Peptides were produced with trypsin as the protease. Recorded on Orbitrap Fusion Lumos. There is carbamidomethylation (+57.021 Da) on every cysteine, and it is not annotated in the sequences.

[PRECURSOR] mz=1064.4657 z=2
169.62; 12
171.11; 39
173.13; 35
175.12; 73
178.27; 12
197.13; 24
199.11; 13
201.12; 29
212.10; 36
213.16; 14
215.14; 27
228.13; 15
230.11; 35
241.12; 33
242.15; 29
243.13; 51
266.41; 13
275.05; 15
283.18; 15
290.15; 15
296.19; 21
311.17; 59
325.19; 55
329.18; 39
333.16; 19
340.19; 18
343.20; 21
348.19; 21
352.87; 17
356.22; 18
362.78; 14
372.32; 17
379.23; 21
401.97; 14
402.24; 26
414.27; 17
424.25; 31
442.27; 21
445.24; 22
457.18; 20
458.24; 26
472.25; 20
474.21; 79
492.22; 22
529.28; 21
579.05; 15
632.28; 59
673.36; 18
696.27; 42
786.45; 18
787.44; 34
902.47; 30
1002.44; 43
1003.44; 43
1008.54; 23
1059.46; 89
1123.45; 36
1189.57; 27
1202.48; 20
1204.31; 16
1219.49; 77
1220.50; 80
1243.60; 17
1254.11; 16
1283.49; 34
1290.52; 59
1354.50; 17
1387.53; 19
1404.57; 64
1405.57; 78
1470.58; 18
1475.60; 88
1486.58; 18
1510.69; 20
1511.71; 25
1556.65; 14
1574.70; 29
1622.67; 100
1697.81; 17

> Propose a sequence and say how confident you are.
{"IGATVFANACGPCIGM[Oxidation]W[Oxidation]DR": 0.90}

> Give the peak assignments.
- 1622.67: y14-CH4SO
- 1059.46: y9-CH4SO
- 1475.60: y13-CH4SO
- 1220.50: y10-CH4SO+i
- 474.21: y3-H2O
- 1405.57: y12-CH4SO+i
- 1219.49: y10-CH4SO
- 175.12: y1
- 1404.57: y12-CH4SO
- 632.28: y5-CH4SO
- 1290.52: y11-CH4SO
- 325.19: b4-H2O
- 1003.44: y8-CH4SO+i
- 1002.44: y8-CH4SO
- 696.27: y5
- 171.11: b2
- 1123.45: y9
- 1283.49: y10
- 424.25: b5-H2O
- 242.15: b3
- 492.22: y3
- 442.27: b5
- 343.20: b4
- 414.27: a5
- 290.15: y2

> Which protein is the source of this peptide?
Aconitate hydratase A (Fjoh_1952, A5FII8), residues 424 to 442.

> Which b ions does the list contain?
b2, b3, b4 and b5.

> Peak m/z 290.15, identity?
Peak m/z 290.15 -> y2: the last 2 residues (DR), charge 1+.